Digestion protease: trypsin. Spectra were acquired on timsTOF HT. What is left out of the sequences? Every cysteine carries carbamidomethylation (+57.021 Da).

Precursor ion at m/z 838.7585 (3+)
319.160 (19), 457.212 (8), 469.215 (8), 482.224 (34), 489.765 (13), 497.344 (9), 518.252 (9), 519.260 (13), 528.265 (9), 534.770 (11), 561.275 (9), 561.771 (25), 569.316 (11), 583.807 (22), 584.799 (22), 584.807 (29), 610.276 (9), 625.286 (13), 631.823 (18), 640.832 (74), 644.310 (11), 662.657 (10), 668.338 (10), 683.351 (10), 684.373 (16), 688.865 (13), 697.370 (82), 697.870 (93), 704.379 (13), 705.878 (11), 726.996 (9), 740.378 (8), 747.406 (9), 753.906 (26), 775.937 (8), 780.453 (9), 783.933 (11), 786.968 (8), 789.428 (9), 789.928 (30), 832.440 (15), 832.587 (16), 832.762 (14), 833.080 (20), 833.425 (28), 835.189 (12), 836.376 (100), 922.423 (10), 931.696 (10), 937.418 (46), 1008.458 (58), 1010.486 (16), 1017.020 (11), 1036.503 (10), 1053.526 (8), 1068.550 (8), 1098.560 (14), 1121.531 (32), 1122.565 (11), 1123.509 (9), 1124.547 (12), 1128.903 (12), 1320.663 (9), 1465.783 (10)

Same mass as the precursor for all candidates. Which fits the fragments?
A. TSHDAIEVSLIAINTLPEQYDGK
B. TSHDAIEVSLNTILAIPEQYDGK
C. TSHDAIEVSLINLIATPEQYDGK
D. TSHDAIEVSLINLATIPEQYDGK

C = TSHDAIEVSLINLIATPEQYDGK.

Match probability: 0.99
Fragment assignments: y3 319.160; y8++ 469.215; y4 482.224; b10-H2O++ 518.252; y10++ 561.275; b11++ 583.807; y5 610.276; b6 625.286; b12-H2O++ 631.823; b12++ 640.832; b13-NH3++ 688.865; b13++ 697.370; b13++ isotope 697.870; b14++ 753.906; b15++ 789.428; prec-H2O+++ 832.762; prec-NH3+++ 833.080; y7 836.376; b9-H2O 922.423; y8 937.418; y9 1008.458; b19++ 1017.020; b10 1053.526; b20++ 1098.560; y10 1121.531